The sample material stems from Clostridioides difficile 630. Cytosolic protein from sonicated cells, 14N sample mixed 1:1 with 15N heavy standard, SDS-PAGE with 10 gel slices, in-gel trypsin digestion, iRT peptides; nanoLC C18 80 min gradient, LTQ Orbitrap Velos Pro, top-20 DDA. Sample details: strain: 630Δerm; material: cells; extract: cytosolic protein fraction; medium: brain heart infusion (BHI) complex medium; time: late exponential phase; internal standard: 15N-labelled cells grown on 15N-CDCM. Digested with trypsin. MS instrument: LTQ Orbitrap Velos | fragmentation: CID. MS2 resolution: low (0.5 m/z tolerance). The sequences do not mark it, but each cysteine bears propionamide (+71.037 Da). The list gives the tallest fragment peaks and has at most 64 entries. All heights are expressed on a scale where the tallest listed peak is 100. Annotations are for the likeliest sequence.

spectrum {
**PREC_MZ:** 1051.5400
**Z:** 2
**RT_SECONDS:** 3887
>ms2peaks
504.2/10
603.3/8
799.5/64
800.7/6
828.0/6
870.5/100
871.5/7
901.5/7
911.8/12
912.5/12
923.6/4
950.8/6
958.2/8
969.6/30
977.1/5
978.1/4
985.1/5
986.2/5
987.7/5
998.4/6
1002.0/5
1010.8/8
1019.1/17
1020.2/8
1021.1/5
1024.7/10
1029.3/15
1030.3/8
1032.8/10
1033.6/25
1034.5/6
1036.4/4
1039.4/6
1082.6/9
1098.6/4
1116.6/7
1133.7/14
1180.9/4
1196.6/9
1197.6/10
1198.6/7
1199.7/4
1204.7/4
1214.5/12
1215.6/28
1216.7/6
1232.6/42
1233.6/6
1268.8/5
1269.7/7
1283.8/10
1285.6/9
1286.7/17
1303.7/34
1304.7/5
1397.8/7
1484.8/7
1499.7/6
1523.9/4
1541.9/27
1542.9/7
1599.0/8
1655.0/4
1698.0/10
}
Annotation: y(4) 504.2, y(5) 603.3, y(7) 799.5, y(16)(2+) 828.0, y(8) 870.5, y(8) M+1 871.5, y(17)(2+) 901.5, y(9) 969.6, y(10) 1082.6, b(11)-NH3 1116.6, b(11) 1133.7, y(11) 1196.6, a(12) 1204.7, b(12)-H2O 1214.5, b(12)-NH3 1215.6, b(12)-NH3 M+1 1216.7, b(12) 1232.6, b(12) M+1 1233.6, y(12) 1283.8, b(13)-H2O 1285.6, b(13)-NH3 1286.7, b(13) 1303.7, b(13) M+1 1304.7, y(13) 1397.8, y(14) 1484.8, b(15) 1499.7, y(15)-H2O 1523.9, y(15) 1541.9, y(15) M+1 1542.9, b(16) 1599.0, y(16) 1655.0, b(17) 1698.0
Peptide candidates:
* DNAFIGSNSNLVAPVVVEEK, probability 0.99
Precursor error: -1.8 ppm
Share of listed intensity explained: 68%
Cleavages seen: 14 of 19
Organism: Clostridioides difficile
Stretches of unproven order: D1-A3, P14-V15, E18-K20